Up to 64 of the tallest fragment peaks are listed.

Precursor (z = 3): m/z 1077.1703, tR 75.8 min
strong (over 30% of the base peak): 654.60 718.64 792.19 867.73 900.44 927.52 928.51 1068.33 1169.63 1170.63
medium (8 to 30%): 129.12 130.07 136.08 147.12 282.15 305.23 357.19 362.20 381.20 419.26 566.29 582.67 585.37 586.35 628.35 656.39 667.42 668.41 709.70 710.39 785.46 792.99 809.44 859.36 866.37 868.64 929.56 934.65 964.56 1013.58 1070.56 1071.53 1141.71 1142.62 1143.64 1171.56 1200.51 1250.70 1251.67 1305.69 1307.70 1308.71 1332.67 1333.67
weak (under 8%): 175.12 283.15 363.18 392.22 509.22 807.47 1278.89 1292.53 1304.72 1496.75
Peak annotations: none
Rank 1: no confident match
Measured neutral mass: 3228.489 Da

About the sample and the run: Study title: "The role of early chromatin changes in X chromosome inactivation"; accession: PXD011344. The sample was taken from Mus musculus. Recorded for this sample: strain: TX1072 female embryonic stem cell line or derived clone; material: embryonic stem cell nuclear extract; extract: anti-FLAG immunoprecipitation, on-bead digest. The protease here was trypsin. Mass spectrometer Orbitrap Fusion, fragmentation HCD. Expect fragment mass errors of up to 0.5 m/z.